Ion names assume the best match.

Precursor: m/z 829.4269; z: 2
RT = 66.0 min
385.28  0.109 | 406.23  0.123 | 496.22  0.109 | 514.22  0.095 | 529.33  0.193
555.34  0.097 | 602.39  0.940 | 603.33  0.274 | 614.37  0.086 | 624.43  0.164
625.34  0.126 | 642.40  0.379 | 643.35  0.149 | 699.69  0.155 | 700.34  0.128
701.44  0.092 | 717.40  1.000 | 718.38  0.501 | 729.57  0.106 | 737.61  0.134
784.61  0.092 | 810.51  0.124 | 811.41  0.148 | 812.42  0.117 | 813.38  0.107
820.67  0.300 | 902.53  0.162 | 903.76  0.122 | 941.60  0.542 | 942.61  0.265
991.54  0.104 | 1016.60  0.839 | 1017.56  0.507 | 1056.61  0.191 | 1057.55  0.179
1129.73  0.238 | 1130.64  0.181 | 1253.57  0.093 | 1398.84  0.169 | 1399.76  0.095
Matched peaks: 406.23 = y4+ | 602.39 = y6+ | 717.40 = y7+ | 1016.60 = y9+ | 1129.73 = y10+ | 737.61 = y13++ | 529.33 = b5+ | 642.40 = b6+ | 941.60 = b8+ | 1056.61 = b9+ | 700.34 = y7-NH3+ | 624.43 = b6-H2O+ | 810.51 = b7-H2O+ | 811.41 = b7-NH3+ | 614.37 = a6+ | 820.67 = precursor-H2O++ | 603.33 = y6+ 13C | 643.35 = b6+ 13C | 718.38 = y7+ 13C | 942.61 = b8+ 13C | 1017.56 = y9+ 13C | 1130.64 = y10+ 13C
Peptide call: ALQDTLWLDPVSDGK [90%]
Formula: C74H116N18O25; Intensity explained: 78%; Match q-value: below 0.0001; Protein's organism: Cutibacterium granulosum; Residues the ladder does not order: A1-L2, Q3-T5, W7-L8, P10-V11, S12-K15

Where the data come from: Sample origin: Cutibacterium granulosum DSM 20700. Proteins were proteolysed with trypsin. Instrument used: Orbitrap Fusion Lumos. Fragmentation used: CID. The fragment scans are low resolution (about ±0.5 m/z).